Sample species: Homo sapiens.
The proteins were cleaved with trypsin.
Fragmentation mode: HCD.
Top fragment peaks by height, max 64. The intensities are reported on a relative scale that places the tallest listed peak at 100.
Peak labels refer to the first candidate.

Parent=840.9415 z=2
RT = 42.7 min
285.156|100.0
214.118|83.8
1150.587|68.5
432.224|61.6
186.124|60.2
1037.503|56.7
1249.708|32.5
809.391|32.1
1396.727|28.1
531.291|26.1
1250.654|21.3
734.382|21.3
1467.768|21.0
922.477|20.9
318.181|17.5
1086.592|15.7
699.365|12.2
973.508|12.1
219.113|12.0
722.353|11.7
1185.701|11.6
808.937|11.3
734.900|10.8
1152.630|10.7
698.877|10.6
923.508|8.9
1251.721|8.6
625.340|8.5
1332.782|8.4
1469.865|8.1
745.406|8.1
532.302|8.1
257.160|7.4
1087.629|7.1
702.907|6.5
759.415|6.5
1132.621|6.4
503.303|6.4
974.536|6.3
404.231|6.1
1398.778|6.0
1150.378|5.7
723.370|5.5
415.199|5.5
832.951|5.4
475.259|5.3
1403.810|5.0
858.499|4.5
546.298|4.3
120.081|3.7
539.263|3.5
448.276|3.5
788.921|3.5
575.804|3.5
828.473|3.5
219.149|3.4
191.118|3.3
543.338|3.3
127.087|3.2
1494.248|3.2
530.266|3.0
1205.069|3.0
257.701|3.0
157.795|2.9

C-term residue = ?
Residue: lysine (K).

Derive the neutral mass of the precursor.
1679.868 Da, the result of (m/z minus 1.00728) times 2.

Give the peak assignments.
y_7+ = 722.35, y_8+ +S = 809.39, y_9+ +I = 922.48, y_10+ +D = 1037.50, y_11+ +I = 1150.59, y_11++ = 575.80, y_12++ +V = 625.34, y_13+ +F = 1396.73, y_13++ = 698.88, y_14+ +A = 1467.77, y_14++ = 734.38, b_2+ +NV = 214.12, b_3+ +A = 285.16, b_4+ +F = 432.22, b_5+ +V = 531.29, b_7+ +ID = 759.42, y_10-CH4SO+ = 973.51, y_11-CH4SO+ = 1086.59, b_4-NH3+ = 415.20, a_2+ = 186.12, a_3+ = 257.16, a_4+ = 404.23, parent-CH4SO++ = 808.94, internal AF-CO = 191.12, internal AF = 219.11, internal VAF = 318.18, immonium F = 120.08

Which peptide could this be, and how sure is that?
NVAFVIDISGSM(ox)AGRK (0.99)

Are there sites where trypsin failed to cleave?
The sequence shows 1: after R15.